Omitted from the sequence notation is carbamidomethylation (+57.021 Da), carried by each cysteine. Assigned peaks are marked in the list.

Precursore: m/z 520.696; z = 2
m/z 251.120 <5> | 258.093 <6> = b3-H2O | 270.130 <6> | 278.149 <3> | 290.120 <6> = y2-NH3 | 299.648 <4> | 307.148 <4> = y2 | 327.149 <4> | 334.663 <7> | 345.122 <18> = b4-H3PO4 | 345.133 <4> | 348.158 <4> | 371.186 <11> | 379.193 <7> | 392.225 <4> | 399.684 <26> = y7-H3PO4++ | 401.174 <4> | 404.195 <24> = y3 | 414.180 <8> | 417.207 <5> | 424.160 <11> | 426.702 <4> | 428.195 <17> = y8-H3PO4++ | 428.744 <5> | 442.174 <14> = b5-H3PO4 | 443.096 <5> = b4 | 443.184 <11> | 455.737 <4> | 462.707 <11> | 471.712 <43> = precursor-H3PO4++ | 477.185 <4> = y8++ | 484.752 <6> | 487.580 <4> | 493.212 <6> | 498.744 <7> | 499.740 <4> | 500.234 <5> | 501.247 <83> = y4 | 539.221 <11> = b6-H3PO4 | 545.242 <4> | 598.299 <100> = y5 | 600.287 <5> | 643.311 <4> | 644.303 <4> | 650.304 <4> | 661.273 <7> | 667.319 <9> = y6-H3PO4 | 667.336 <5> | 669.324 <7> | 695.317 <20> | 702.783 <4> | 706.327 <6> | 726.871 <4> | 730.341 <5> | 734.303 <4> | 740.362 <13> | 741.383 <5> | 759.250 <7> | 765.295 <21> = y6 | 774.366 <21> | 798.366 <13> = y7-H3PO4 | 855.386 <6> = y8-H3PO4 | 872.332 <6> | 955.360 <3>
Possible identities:
  SGMS(ph)PPPCK | 99%
Bond coverage: 6 of 8
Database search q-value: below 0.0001
Organism: Homo sapiens
Measured neutral mass: 1039.377 Da
Stretches of unproven order: G2-M3, C8-K9

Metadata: Source organism: Homo sapiens. The digest was prepared with trypsin. Acquired on autoflex.